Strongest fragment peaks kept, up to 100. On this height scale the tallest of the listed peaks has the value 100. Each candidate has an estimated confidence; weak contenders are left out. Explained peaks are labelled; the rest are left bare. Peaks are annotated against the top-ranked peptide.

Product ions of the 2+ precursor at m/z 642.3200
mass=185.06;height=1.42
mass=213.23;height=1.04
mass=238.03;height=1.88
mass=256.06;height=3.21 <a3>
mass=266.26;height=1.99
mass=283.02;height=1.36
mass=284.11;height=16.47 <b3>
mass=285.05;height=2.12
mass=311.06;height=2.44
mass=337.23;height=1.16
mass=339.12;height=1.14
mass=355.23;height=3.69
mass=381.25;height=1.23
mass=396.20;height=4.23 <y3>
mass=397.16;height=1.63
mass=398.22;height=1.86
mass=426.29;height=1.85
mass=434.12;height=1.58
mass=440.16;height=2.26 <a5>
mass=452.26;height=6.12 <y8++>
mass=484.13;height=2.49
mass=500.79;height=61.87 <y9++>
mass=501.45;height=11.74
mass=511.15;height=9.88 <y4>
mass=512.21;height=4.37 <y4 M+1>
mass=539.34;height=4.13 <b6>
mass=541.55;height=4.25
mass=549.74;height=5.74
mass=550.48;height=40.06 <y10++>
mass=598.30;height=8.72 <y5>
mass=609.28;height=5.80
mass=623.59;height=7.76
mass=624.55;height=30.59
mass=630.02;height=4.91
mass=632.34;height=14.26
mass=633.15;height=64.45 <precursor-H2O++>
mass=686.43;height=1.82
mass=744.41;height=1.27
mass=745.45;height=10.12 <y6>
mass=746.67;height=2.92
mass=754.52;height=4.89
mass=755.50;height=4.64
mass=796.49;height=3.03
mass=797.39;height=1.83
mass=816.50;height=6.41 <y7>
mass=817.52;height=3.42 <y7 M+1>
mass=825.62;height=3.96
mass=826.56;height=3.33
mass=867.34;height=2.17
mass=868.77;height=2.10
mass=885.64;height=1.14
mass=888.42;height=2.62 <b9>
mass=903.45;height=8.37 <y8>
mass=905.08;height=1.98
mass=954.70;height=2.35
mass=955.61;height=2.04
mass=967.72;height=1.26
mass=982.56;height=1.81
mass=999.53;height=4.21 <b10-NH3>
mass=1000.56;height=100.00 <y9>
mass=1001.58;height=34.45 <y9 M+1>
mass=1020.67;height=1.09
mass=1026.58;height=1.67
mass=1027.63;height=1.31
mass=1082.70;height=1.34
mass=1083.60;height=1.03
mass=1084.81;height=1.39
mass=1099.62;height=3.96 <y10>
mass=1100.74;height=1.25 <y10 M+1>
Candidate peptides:
1. SPVPSAFSDQSR(+6) (confident)
Chemical formula: C48[13C]6H84N16O20 | Monoisotopic mass: 1282.6249 Da | Precursor error: +0.4 ppm | Backbone bonds with an ion: 8 of 11 | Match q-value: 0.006 | Taxon: Homo sapiens | Precursor neutral mass: 1282.625 Da

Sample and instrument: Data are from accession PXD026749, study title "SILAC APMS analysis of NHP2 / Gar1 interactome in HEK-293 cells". Derived from Homo sapiens. Affinity purification coupled to triple SILAC quantification was used to map the interactomes of the box H/ACA RNP core proteins NHP2 and GAR1 in human cells, to identify assembly intermediates and associated factors. GFP-tagged baits were induced for 3 h in stable cell lines, and GFP-Trap immunoprecipitates from differently labelled control and bait cells were pooled and analysed together. Conditions of this sample: strain: HEK293 Flp-In T-REx; material: GFP-Trap immunoprecipitate from whole-cell extract; treatment: doxycycline induction of GFP-tagged bait; time: 3 h induction; extract: SDS-PAGE gel slices, in-gel trypsin digest; mixed silac conditions: parental control cells (light), GFP-NHP2 (medium), GFP-GAR1 (heavy). Proteolytic enzyme: trypsin. Tandem mass spectra were obtained on LTQ Orbitrap Elite. MS2 resolution: low (0.5 m/z tolerance).